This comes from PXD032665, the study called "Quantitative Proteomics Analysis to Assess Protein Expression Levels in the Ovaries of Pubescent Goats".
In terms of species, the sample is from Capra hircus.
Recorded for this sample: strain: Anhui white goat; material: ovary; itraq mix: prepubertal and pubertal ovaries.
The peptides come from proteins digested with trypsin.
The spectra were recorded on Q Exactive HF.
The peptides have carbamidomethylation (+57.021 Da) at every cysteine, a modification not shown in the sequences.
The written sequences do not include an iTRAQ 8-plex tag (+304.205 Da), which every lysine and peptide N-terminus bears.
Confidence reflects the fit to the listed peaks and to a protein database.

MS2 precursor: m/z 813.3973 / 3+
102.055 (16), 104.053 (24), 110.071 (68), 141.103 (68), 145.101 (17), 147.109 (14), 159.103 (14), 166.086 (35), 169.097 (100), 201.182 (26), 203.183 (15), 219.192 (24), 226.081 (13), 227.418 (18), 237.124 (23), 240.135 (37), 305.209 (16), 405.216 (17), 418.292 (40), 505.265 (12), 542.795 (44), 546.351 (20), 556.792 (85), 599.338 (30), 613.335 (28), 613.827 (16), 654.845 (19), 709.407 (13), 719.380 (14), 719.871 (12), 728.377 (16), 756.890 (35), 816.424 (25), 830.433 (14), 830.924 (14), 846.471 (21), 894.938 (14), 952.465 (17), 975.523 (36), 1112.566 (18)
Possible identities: {"IQYHEHITEGFENMPAAF": "high, 99%"}
Mods: only the fixed ones
Molecular formula: C104[13C]7H160N27[15N]O32S
Error: +0.9 ppm
Intensity explained: 71%
Cleavages seen: 14 of 17
Observed mass: 2437.170 Da
Residues whose order the peaks leave open: T8-E9, N13-M14, P15-A16
Assigned peaks: imm(E) at 102.06; imm(M) at 104.05; imm(H) at 110.07; internal PA-CO at 141.10; y(1) at 166.09; internal PA at 169.10; y(2) at 237.12; internal PAA at 240.14; y(4) at 405.22; b(1) at 418.29; b(2) at 546.35; b(6)++ at 556.79; b(7)++ at 613.34; b(8)-H2O++ at 654.85; b(3) at 709.41; b(9)-H2O++ at 719.38; b(9)-NH3++ at 719.87; b(9)++ at 728.38; b(10)++ at 756.89; b(11)++ at 830.43; b(4) at 846.47; b(12)++ at 894.94; b(5) at 975.52; b(6) at 1112.57